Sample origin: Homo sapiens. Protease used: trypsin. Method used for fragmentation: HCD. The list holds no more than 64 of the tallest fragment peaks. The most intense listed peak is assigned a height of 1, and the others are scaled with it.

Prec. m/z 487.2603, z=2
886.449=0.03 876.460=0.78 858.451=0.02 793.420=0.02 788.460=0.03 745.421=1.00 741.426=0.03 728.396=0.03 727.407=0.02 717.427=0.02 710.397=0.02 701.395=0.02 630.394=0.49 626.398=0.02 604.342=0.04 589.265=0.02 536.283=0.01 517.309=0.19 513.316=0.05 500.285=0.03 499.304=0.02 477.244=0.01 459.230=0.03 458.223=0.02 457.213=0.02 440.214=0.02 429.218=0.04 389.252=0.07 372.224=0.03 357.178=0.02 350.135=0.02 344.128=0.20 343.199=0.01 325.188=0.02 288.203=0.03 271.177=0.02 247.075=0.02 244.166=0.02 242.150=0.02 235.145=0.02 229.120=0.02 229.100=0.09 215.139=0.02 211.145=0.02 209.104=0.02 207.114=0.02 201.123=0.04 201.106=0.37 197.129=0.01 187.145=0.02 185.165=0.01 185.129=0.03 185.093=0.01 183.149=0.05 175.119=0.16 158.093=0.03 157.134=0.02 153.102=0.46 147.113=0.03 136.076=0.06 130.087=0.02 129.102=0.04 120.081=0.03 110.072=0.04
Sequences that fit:
1) PMDLQTLR [firm, 99%]
Mods: none | Calculated monoisotopic mass: 972.5063 Da | Precursor error: -0.2 ppm | Bond coverage: 7 of 7
Interpreted peaks: {"y6": 745.42, "y7": 876.46, "y5": 630.39, "a2": 201.11, "b3": 344.13, "y4": 517.31, "y1": 175.12, "b2": 229.10, "y3": 389.25, "internal-DL-CO": 201.12, "a4": 429.22, "y6-NH3": 728.40, "y2": 288.20, "y1-NH3": 158.09, "y4-NH3": 500.29, "y3-NH3": 372.22, "y4-H2O": 499.30, "internal-TL": 215.14, "internal-LQ": 242.15, "y7-H2O": 858.45, "internal-MD": 247.08, "y6-H2O": 727.41, "internal-DLQ": 357.18, "y2-NH3": 271.18, "internal-TL-CO": 187.15, "b4": 457.21, "internal-DLQT": 458.22, "internal-LQT-H2O": 325.19, "internal-DL": 229.12, "internal-TL-H2O": 197.13, "internal-LQT": 343.20}